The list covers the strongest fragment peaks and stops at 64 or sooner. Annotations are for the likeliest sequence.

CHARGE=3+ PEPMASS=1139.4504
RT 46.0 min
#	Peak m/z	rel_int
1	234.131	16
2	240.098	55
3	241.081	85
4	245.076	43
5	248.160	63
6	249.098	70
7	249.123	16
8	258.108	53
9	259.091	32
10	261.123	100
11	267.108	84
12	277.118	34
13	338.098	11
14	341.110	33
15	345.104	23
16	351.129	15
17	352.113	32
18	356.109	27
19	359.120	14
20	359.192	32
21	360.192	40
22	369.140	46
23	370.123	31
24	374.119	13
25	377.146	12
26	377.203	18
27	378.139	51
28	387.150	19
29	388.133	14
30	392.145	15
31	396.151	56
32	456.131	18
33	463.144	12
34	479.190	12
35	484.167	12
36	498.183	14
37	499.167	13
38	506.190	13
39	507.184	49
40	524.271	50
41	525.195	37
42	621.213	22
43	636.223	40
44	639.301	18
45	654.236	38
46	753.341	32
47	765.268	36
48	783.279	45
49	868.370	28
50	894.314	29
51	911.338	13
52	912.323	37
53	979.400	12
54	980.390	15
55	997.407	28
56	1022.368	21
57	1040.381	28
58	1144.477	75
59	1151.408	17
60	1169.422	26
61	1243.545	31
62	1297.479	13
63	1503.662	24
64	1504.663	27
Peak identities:
- 261.123: int PY
- 241.081: int EE-H2O
- 267.108: b2
- 1144.477: y9
- 249.098: b2-H2O
- 248.160: y2
- 396.151: b3
- 240.098: int EQ-H2O
- 258.108: int EQ
- 378.139: b3-H2O
- 524.271: y4
- 507.184: b4-H2O
- 369.140: int EEQ-H2O
- 783.279: b6
- 245.076: int ED
- 636.223: b5-H2O
- 360.192: int PYV
- 654.236: b5
- 912.323: b7
- 525.195: b4
- 765.268: b6-H2O
- 277.118: int FE
- 341.110: int DEN-H2O
- 259.091: int EE
- 359.192: y3-H2O
- 753.341: y6
- 1243.545: y10
- 370.123: int EEE-H2O
- 894.314: b7-H2O
- 1040.381: b8
- 868.370: y7
- 997.407: y8
- 356.109: int EED-H2O
- 1504.663: y12 isotope
- 1169.422: b9
- 1503.662: y12
- 345.104: int DND
- 1022.368: b8-H2O
- 387.150: int EEQ
- 377.203: y3
- 639.301: y5
- 1151.408: b9-H2O
- 249.123: int FE-CO
- 980.390: y8-NH3
- 392.145: b6++
- 359.120: int DEN
- 388.133: int EEE
- 374.119: int EED
- 506.190: int FEDN
- 1297.479: b10
- 377.146: int NDF
- 979.400: y8-H2O
Possible peptides: {"EHEEEEEQEQEEDENPYVFEDNDFETK": "99%"}
PTMs: none | Chemical formula: C143H198N34O64 | Monoisotopic mass: 3415.3284 Da | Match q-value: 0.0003 | Measured neutral mass: 3415.329 Da

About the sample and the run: The digesting enzyme was trypsin. Fragment ions were generated by HCD.